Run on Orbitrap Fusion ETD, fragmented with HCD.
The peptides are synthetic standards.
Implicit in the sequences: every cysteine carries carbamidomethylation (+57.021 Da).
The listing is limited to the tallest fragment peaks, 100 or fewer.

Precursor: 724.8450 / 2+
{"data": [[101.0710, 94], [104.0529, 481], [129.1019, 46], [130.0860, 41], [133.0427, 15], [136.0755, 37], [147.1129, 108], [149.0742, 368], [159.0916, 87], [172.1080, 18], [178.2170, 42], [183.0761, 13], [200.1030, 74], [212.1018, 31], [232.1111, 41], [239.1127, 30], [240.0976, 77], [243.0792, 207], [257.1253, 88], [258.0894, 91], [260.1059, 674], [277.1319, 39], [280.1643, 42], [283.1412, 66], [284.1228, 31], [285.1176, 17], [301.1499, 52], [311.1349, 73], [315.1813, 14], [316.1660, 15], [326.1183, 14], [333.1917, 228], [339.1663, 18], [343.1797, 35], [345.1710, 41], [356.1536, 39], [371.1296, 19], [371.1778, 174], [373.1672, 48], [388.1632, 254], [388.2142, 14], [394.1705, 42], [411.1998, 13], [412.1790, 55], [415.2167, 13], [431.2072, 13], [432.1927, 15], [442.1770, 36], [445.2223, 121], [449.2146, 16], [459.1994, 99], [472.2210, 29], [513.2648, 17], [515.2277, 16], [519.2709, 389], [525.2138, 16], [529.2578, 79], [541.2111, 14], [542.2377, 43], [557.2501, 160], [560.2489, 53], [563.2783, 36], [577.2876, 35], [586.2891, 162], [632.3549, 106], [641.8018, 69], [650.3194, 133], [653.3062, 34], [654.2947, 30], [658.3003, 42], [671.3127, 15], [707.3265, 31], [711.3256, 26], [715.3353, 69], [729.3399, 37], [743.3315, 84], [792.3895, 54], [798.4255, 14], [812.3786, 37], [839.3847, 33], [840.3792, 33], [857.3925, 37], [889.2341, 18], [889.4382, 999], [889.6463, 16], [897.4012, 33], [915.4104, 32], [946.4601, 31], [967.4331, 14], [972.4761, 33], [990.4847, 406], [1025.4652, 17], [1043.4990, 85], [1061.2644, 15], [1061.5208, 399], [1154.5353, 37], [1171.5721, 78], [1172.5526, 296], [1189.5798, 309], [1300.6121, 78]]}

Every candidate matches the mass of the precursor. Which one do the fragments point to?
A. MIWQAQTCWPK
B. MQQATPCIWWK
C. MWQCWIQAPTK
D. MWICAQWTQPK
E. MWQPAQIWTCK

Answer: B

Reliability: confident, 99%
Labelled peaks: 101.0710 = imm Q | 104.0529 = imm M | 129.1019 = y1-H2O+ | 130.0860 = y1-NH3+ | 133.0427 = imm C(cam) | 147.1129 = y1+ | 159.0916 = imm W | 172.1080 = internal QA-CO | 200.1030 = internal QA | 232.1111 = a2+ | 243.0792 = b2-NH3+ | 257.1253 = internal QQ | 258.0894 = internal PC | 260.1059 = b2+ | 283.1412 = internal QAT-H2O | 301.1499 = internal QAT | 315.1813 = y2-H2O+ | 316.1660 = y2-NH3+ | 333.1917 = y2+ | 345.1710 = internal WW-CO | 371.1778 = internal PCI | 373.1672 = internal WW | 388.1632 = b3+ | 431.2072 = a4+ | 442.1770 = b4-NH3+ | 445.2223 = y6++ | 459.1994 = b4+ | 472.2210 = internal TPCI | 519.2709 = y3+ | 542.2377 = b5-H2O+ | 557.2501 = internal PCIW | 560.2489 = b5+ | 586.2891 = y9-H2O++ | 632.3549 = y4+ | 650.3194 = y10-H2O++ | 743.3315 = internal PCIWW | 792.3895 = y5+ | 889.4382 = y6+ | 972.4761 = y7-H2O+ | 990.4847 = y7+ | 1061.5208 = y8+ | 1171.5721 = y9-H2O+ | 1172.5526 = y9-NH3+ | 1189.5798 = y9+ | 1300.6121 = y10-NH3+